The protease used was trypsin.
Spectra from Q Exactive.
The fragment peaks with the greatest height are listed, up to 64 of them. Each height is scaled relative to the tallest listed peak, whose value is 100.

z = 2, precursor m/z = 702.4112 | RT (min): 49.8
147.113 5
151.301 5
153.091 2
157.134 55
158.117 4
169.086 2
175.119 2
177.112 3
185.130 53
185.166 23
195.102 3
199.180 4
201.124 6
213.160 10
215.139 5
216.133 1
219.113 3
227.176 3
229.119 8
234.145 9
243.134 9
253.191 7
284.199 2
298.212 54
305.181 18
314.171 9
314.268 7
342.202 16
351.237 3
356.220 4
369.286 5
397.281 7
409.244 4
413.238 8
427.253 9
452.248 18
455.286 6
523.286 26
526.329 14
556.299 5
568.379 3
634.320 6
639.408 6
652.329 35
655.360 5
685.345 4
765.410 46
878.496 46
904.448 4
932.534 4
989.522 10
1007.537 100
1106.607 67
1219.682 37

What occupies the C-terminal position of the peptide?
It is lysine (K).

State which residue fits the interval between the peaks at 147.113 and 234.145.
For a gap of 87.032, the match is serine (S), with residue mass 87.032.

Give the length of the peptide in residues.
It contains 13 residues.

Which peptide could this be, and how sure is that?
AILVELLEAFASK
Probability correct: 0.99

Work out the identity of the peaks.
* 147.113 = y1
* 157.134 = a2
* 185.130 = b2
* 185.166 = LV-CO internal
* 199.180 = IL-CO internal
* 201.124 = VE-CO internal
* 213.160 = LV internal
* 215.139 = EL-CO internal
* 216.133 = y2-H2O
* 219.113 = AF internal
* 227.176 = IL internal
* 229.119 = VE internal
* 234.145 = y2
* 243.134 = EL internal
* 298.212 = b3
* 305.181 = y3
* 314.171 = LEA internal
* 342.202 = LVE internal
* 356.220 = ELL internal
* 369.286 = a4
* 397.281 = b4
* 427.253 = LLEA internal
* 452.248 = y4
* 455.286 = ILVE internal
* 523.286 = y5
* 526.329 = b5
* 634.320 = y6-H2O
* 639.408 = b6
* 652.329 = y6
* 765.410 = y7
* 878.496 = y8
* 989.522 = y9-H2O
* 1007.537 = y9
* 1106.607 = y10
* 1219.682 = y11

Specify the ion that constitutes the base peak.
The peak at m/z 1007.537 is the ion y9, which here means the last 9 residues (ELLEAFASK), charge 1+.

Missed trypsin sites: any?
No, none.

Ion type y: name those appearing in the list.
y1, y2, y3, y4, y5, y6, y7, y8, y9, y10 and y11.

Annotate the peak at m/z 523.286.
Peak at m/z 523.286, assigned y5: the last 5 residues (AFASK), charge 1+.